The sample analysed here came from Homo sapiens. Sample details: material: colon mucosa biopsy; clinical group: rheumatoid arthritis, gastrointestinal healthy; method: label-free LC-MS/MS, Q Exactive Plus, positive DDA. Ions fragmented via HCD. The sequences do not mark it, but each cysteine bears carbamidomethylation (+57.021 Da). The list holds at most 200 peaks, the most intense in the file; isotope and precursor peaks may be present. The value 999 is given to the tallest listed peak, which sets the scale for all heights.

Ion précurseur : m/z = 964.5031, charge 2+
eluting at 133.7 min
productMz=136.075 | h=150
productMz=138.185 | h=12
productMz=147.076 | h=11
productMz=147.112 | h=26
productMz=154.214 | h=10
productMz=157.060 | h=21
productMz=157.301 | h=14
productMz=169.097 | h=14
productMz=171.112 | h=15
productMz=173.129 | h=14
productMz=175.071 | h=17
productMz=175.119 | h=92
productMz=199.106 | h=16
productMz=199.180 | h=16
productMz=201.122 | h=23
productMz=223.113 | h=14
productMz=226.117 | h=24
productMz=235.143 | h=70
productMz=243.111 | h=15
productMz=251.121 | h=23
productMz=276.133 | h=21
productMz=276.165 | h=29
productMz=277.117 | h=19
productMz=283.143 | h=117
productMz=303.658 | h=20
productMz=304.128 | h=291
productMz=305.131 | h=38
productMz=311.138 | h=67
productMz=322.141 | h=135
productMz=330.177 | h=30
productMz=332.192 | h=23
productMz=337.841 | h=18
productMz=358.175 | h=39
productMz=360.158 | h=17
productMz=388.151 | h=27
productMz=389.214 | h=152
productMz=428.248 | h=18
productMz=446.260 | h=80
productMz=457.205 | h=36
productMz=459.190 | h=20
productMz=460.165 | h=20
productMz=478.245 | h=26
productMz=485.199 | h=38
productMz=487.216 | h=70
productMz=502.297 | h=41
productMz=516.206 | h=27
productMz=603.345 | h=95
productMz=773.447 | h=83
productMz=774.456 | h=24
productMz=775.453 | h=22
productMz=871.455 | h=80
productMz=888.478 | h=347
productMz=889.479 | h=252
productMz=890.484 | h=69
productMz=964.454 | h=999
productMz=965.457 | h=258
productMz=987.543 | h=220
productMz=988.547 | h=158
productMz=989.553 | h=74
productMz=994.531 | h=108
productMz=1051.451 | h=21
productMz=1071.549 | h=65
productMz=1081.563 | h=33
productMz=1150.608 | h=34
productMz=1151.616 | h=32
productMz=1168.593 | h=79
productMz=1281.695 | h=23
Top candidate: GKDRSSFYVN(+0.98)GLTLGGQK
How sure: probable
Alternative assignments: none
PTMs: deamidation on N10
Molecular formula: C84H134N24O28
Calculated monoisotopic mass: 1926.9799 Da
Share of listed intensity explained: 52%
Bond coverage: 9 of 17
Source protein: Profilin-1 (PFN1, P07737)
Order taken from the database: G1-F7, G11-L12, G16-Q17
Fragment assignments: 136.075 immonium Y, 147.076 int(SS-28), 147.112 y1, 157.060 int(SS-18), 169.097 b2-17, 171.112 int(GL), 175.071 int(SS), 243.111 int(GGQ), 283.143 b3-18, 304.128 int(SSF-18), 305.131 int(SSF-18) 13C, 311.138 int(FY), 322.141 int(SSF), 332.192 y3, 389.214 y4, 485.199 int(SSFY), 502.297 y5, 603.345 y6, 773.447 y8, 774.456 y8 13C, 775.453 y8 13C2, 871.455 y9-17, 888.478 y9, 889.479 y9 13C, 890.484 y9 13C2, 987.543 y10, 988.547 y10 13C, 989.553 y10 13C2, 1150.608 y11, 1151.616 y11 13C